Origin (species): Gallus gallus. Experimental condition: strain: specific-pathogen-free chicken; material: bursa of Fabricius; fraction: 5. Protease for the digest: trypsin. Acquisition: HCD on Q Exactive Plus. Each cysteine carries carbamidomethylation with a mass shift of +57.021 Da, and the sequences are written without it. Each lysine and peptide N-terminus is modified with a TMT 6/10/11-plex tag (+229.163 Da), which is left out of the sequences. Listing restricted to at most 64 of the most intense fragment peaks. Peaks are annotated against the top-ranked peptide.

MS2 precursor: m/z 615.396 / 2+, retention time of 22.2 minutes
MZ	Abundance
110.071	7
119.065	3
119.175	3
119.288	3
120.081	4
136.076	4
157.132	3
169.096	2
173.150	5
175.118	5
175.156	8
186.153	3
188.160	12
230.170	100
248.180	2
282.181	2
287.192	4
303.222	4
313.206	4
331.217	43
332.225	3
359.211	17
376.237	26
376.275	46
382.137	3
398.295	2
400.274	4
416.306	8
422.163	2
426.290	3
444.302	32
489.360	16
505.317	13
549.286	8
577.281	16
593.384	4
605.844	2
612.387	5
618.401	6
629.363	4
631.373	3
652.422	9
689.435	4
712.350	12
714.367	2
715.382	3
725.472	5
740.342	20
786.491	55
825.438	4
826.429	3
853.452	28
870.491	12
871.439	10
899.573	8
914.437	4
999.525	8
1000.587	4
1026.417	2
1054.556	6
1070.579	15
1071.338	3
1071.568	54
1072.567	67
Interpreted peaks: 230.170 cleaved tag, 786.491 y5, 376.275 y1, 331.217 b1, 444.302 b2, 505.317 y2, 416.306 a2, 899.573 y6, 618.401 y3, 612.387 b4, 725.472 b5, 303.222 a1, 689.435 y4, 426.290 b2-H2O, 282.181 internal-LPA
Sequence: TLPAIEK
Confidence: high, 99%
Elemental formula: C51[13C]8H102N10[15N]2O15
Theoretical neutral mass: 1228.7797 Da
Matched intensity: 43%
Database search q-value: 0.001
Neutral mass: 1228.777 Da
Stretches of unproven order: none